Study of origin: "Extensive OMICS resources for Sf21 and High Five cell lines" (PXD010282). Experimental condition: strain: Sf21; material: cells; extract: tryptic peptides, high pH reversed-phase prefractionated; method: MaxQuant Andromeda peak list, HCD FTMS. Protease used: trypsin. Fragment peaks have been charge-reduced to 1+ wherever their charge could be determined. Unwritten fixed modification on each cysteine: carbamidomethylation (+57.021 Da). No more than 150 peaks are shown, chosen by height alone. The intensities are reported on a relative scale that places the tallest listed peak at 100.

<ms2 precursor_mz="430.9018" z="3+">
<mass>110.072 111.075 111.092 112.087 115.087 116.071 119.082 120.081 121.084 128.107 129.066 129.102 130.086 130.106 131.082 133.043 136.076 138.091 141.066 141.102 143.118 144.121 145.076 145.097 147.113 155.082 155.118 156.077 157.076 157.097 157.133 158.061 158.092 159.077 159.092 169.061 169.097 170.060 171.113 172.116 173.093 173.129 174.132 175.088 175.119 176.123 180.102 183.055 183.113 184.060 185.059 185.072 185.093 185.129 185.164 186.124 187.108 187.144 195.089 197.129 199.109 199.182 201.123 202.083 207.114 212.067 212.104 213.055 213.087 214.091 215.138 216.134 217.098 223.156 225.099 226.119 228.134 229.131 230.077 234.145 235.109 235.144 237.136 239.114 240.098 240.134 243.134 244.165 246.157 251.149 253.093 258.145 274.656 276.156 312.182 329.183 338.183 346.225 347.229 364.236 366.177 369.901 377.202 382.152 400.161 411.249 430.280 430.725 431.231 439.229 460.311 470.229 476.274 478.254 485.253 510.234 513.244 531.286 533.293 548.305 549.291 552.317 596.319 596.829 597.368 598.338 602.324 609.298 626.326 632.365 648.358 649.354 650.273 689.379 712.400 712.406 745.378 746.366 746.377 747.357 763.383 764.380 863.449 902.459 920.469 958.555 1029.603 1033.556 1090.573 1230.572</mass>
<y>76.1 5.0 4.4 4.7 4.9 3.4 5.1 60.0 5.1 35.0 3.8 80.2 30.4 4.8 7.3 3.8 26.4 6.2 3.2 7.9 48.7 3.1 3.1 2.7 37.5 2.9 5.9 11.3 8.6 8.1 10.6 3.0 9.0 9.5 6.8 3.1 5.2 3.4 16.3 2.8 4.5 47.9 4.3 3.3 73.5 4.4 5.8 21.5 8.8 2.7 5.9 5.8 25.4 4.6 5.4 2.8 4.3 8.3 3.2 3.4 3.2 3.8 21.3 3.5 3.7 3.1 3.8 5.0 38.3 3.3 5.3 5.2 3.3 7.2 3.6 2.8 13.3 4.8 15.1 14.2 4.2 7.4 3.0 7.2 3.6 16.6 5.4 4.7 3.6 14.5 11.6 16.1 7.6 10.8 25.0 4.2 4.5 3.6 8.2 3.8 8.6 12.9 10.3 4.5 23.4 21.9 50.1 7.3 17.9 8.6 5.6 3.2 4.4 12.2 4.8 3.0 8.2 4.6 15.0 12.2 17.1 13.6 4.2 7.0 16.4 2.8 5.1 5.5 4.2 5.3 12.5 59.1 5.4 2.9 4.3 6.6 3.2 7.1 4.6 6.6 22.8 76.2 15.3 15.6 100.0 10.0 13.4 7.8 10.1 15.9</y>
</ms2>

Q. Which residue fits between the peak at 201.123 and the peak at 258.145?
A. Difference 57.022, in line with glycine (G) (residue mass 57.021).

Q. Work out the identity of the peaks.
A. 175.119 = y1 +R | 312.182 = y2 +H | 411.249 = y3 +V | 548.305 = y4 +H | 274.656 = y4 2+ | 649.354 = y5 +T | 764.380 = y6 +D | 863.449 = y7 +V | 920.469 = y8 +G | 1033.556 = y9 +I | 1090.573 = y10 +G | 596.319 = y11 2+ +T | 201.123 = b2 +VT | 258.145 = b3 +G | 158.092 = y1-NH3 | 746.366 = y6-H2O | 747.357 = y6-NH3 | 902.459 = y8-H2O | 183.113 = b2-H2O | 240.134 = b3-H2O | 173.129 = a2 | 228.134 = int(GIG) | 329.183 = int(TGIG) | 338.183 = int(THV) | 110.072 = imm. H | 112.087 = imm. R-NH3 | 111.075 = imm. H M+1 | 174.132 = a2 M+1 | 176.123 = y1 M+1

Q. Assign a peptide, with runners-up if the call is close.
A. VTGIGVDTHVHR, very high